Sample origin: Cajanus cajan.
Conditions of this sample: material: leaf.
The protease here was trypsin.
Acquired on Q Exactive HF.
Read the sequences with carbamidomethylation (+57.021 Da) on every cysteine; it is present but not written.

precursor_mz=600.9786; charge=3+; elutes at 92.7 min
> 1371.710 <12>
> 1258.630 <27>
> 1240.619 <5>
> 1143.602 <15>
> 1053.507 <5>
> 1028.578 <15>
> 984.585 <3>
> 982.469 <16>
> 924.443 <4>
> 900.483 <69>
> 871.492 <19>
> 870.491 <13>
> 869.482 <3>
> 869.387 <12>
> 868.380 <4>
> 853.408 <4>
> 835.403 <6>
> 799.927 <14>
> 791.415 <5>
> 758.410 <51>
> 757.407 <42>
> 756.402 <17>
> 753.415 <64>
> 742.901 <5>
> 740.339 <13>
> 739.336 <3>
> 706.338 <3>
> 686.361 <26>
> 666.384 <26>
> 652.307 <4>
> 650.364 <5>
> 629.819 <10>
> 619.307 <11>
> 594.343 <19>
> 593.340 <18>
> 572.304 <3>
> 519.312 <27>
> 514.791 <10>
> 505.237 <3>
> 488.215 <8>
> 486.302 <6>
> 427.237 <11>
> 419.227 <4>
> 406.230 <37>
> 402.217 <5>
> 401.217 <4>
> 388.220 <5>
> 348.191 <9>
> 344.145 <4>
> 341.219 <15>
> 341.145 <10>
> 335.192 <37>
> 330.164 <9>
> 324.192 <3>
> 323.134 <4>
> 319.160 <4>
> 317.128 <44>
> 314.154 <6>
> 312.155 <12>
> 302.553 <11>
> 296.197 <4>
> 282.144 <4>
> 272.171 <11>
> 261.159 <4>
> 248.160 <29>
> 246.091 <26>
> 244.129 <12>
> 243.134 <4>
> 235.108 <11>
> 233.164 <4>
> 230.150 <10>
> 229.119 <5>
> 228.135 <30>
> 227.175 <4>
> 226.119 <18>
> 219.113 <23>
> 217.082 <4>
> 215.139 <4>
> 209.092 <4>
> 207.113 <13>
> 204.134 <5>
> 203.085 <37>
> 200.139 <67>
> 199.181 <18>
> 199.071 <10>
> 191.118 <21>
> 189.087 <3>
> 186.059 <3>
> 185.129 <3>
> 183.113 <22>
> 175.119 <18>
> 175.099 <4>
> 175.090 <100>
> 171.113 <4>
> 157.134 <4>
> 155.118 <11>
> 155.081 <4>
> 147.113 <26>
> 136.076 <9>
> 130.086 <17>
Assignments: 130.09 = y(1)-NH3, 147.11 = y(1), 157.13 = int LA-CO, 175.09 = a(2), 185.13 = int LA, 189.09 = int ST, 199.18 = int LL-CO, 200.14 = int NL-CO, 203.09 = b(2), 207.11 = int FS-CO, 227.18 = int LL, 228.14 = int NL, 229.12 = int LD, 230.15 = y(2)-H2O, 233.16 = int FL-CO, 235.11 = int FS, 244.13 = int DK, 246.09 = int MN, 248.16 = y(2), 261.16 = int FL, 317.13 = b(3), 335.19 = y(3), 341.22 = int NLL, 344.15 = int LDD, 348.19 = int SFL, 388.22 = y(4)-H2O, 406.23 = y(4), 419.23 = int SFLA, 514.79 = y(9) 2+, 519.31 = y(5), 572.30 = y(10) 2+, 629.82 = y(11) 2+, 666.38 = y(6), 686.36 = y(12) 2+, 742.90 = y(13) 2+, 753.42 = y(7), 791.42 = y(14)-NH3 2+, 799.93 = y(14) 2+, 900.48 = y(8), 1028.58 = y(9), 1143.60 = y(10), 1240.62 = y(11)-H2O, 1258.63 = y(11), 1371.71 = y(12)
Candidate: AMNLLDDKFSFLASTK
Confidence: 99%
Modifications: none | Precursor mass error: +0.7 ppm | Bonds covered: 14 of 15 | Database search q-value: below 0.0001 | Protein: 1,4-alpha-glucan-branching enzyme 1, chloroplastic/amyloplastic (KK1_030562, A0A151RZ06) | Position in protein: 586-601